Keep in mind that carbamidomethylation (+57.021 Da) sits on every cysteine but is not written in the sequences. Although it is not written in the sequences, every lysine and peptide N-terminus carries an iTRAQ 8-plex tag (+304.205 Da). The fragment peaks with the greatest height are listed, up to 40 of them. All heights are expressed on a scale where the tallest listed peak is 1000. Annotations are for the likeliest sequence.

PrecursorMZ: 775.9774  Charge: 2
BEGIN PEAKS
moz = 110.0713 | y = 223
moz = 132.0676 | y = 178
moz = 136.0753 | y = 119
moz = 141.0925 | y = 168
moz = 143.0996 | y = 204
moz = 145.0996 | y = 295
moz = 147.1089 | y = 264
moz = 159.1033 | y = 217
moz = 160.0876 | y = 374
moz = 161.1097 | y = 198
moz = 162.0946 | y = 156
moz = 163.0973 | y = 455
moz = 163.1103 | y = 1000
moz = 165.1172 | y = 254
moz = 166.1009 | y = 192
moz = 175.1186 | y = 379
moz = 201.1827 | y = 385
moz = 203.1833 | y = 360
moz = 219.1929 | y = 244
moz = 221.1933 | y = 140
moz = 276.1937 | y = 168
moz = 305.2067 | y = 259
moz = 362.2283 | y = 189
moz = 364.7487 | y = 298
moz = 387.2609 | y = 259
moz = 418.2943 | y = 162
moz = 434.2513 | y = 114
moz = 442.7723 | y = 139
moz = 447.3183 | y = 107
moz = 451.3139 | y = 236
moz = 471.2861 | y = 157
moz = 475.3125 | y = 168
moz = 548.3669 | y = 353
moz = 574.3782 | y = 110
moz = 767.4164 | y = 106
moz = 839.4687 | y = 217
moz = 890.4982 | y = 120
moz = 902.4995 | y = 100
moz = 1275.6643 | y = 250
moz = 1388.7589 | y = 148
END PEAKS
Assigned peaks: 451.31: y1+ | 548.37: y2+ | 362.23: b1+ | 475.31: b2+ | 574.38: b3+ | 890.50: b7+ | 447.32: a2+ | 305.21: whole tag
Hits:
1. GIVAGGMIPK [good, 90%]
Calculated mass: 1549.9475 Da | Error: -4.7 ppm | Share of listed intensity explained: 16% | Cleavages seen: 6 of 9 | Protein: Acetylglutamate kinase (argB, B0JHB1) | Location: 238-247 | Organism: Microcystis aeruginosa | Measured neutral mass: 1549.940 Da

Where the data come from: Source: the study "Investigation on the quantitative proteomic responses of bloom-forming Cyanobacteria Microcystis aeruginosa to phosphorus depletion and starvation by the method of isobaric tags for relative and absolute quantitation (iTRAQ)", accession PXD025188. Sample: Microcystis aeruginosa. Sample details: strain: FACHB-905; material: cells; medium: BG-11 with varied phosphorus; time: 7 days; mixed conditions: phosphorus 5.4 mg/L (2 replicates), 0.054 mg/L (3 replicates), 0 mg/L (3 replicates); fraction: SCX fraction 10. Peptides were generated by digestion with trypsin. Acquisition: HCD on Q Exactive HF.